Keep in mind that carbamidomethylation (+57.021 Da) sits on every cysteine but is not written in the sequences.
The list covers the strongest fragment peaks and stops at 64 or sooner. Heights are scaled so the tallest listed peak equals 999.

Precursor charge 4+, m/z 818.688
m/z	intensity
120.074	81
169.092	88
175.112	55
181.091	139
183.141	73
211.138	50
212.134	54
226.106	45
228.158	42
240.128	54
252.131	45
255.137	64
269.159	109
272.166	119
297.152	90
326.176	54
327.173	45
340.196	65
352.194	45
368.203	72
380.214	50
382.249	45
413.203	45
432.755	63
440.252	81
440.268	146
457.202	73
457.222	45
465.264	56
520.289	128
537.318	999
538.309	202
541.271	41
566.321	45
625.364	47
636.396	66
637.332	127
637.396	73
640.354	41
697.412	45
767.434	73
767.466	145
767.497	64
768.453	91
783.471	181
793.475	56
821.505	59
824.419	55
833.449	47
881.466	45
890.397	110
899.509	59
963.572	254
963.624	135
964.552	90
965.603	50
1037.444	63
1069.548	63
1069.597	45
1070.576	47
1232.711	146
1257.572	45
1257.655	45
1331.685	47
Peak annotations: 272.166 = y2 +PR; 440.268 = y4 +PA; 537.318 = y5 +P; 269.159 = y5++; 636.396 = y6 +V; 783.471 = y7 +F; 1069.548 = y10 +GND; 625.364 = b7; 767.434 = b9 +AA; 432.755 = b10++ +P; 963.572 = b11 +V; 1232.711 = b14 +PTA; 326.176 = y3-NH3; 520.289 = y5-NH3; 881.466 = y8-NH3; 340.196 = b8-NH3++
Assignment: KPAAGLSAAPVPTAPAAGAPLMDFGNDFVPPAPR
Confidence: 90%
Next best: none
Theoretical neutral mass: 3270.6860 Da
Explained intensity: 44%
From protein: Reticulon-4 (RTN4, Q9NQC3)
Observed mass: 3270.723 Da
Order taken from the database: K1-S7, P12-A14, P15-F24, G25-D27, P31-A32, P33-R34

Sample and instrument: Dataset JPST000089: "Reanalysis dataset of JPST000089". Organism(s): Homo sapiens. Recorded for this sample: strain: TIG-120; material: dermal fibroblast cells. Protease used: trypsin. The mass spectrometer was TripleTOF 5600.